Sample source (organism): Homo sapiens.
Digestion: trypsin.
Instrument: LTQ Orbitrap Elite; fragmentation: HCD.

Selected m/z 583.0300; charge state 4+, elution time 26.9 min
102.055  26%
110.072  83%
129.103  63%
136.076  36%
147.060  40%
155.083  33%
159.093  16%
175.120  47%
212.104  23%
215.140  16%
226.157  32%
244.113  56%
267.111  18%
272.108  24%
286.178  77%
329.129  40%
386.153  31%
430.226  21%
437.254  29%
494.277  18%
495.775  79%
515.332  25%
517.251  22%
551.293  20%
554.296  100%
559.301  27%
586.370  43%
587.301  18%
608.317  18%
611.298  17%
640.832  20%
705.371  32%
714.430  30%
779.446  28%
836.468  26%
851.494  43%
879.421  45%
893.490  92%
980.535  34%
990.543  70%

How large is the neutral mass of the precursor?
2328.091 Da, found by subtracting 1.00728 from the m/z and multiplying the difference by 4.

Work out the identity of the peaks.
175.120: y(1), 515.332: y(4), 586.370: y(5), 714.430: y(6), 851.494: y(7), 980.535: y(8), 559.301: y(9)++, 640.832: y(10)++, 587.301: b(5), 102.055: imm E, 110.072: imm H, 136.076: imm Y

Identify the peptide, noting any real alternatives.
KLESEM[Oxidation]EDAYHEHQANLLR [99%]

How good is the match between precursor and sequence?
From the calculated m/z, 583.0274, an error of +4.5 ppm follows.

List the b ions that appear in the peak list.
b5.

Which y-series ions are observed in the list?
y1, y4, y5, y6, y7, y8, y9 and y10.